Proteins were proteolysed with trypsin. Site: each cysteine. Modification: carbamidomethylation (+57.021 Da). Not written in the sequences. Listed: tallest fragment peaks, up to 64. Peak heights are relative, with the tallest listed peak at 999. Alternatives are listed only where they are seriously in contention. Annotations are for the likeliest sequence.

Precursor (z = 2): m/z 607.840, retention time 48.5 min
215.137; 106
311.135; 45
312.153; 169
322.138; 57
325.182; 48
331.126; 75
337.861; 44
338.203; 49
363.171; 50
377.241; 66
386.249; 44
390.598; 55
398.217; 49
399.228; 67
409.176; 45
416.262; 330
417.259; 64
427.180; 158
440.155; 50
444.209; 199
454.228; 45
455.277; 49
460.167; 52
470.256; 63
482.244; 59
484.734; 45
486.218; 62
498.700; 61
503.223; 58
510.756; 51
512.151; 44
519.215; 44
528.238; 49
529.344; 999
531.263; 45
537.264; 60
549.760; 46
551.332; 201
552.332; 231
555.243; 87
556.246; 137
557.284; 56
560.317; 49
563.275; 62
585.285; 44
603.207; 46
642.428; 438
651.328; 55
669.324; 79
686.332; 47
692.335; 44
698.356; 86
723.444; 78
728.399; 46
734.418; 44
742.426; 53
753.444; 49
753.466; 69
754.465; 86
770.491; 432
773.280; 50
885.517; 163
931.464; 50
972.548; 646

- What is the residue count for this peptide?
  Its length is 10 residues.

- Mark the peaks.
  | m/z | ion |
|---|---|
| 416.262 | y3 |
| 529.344 | y4 |
| 642.428 | y5 |
| 770.491 | y6 |
| 885.517 | y7 |
| 972.548 | y8 |
| 686.332 | b6 |
| 399.228 | y3-NH3 |
| 753.466 | y6-NH3 |
| 377.241 | y6-NH3 2+ |
| 312.153 | b3-H2O |
| 427.180 | b4-H2O |
| 555.243 | b5-H2O |
| 215.137 | a2 |
| 331.126 | internal SDQ |
| 444.209 | internal ISDQ |

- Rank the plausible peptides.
  EISDQLLQIR (0.99)

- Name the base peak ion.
  mz=529.344; ion=y4; description=the last 4 residues (LQIR), charge 1+

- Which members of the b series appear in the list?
  b6.

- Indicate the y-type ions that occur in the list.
  y3, y4, y5, y6, y7 and y8.

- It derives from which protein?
  Transportin-3 (TNPO3, Q9Y5L0), residues 45 to 54.